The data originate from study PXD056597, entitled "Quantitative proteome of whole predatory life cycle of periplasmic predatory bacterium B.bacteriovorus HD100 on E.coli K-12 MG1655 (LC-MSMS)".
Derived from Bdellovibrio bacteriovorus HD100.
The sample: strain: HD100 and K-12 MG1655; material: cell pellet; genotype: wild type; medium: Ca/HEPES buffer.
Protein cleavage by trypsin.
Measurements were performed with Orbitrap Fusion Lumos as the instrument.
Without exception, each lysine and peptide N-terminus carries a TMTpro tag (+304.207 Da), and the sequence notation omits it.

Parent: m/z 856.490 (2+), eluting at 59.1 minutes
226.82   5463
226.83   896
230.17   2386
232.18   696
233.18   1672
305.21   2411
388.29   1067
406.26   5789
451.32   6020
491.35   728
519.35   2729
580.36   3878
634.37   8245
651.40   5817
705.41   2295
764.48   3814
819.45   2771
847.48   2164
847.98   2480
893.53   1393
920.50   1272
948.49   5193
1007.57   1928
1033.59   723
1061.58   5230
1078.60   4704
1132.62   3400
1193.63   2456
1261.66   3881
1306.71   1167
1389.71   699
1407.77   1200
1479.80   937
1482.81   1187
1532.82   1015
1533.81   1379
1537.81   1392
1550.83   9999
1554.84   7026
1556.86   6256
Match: TIDANELAEK [99%]
Modified residues: only the fixed ones
Bonds covered: 9 of 9
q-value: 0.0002
Precursor neutral mass: 1710.965 Da
Order taken from the database: none
Explained peaks: {"y1": 451.32, "y2": 580.36, "y3": 651.40, "y4": 764.48, "y5": 893.53, "y6": 1007.57, "y7": 1078.60, "y8": 1193.63, "y9": 1306.71, "b1": 406.26, "b2": 519.35, "b3": 634.37, "b4": 705.41, "b5": 819.45, "b6": 948.49, "b7": 1061.58, "b8": 1132.62, "b9": 1261.66, "a2": 491.35, "a6": 920.50, "a7": 1033.59, "precursor-H2O++": 847.48, "precursor-NH3++": 847.98, "cleaved tag": 305.21}